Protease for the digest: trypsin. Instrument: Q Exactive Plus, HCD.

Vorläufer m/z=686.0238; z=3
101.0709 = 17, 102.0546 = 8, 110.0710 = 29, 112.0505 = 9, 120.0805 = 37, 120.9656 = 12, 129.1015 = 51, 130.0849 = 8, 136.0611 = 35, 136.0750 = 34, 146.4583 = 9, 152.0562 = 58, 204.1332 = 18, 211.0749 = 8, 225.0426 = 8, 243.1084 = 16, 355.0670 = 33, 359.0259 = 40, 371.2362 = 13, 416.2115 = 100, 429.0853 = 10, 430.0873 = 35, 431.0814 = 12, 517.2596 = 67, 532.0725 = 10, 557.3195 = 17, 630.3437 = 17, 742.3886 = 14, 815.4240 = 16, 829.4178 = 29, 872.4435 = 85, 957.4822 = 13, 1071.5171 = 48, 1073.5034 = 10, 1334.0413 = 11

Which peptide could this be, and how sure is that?
RLTWQGSQNLGGQITPDGK
Reliability: 99%

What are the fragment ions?
416.2115 = y4; 872.4435 = y9; 517.2596 = y5; 129.1015 = y1-H2O; 1071.5171 = b9; 829.4178 = b7; 204.1332 = y2; 101.0709 = Imm-Q; 630.3437 = y6; 557.3195 = b4; 815.4240 = y8; 243.1084 = QN internal; 742.3886 = b6; 957.4822 = b8; 371.2362 = b3; 130.0849 = y1-NH3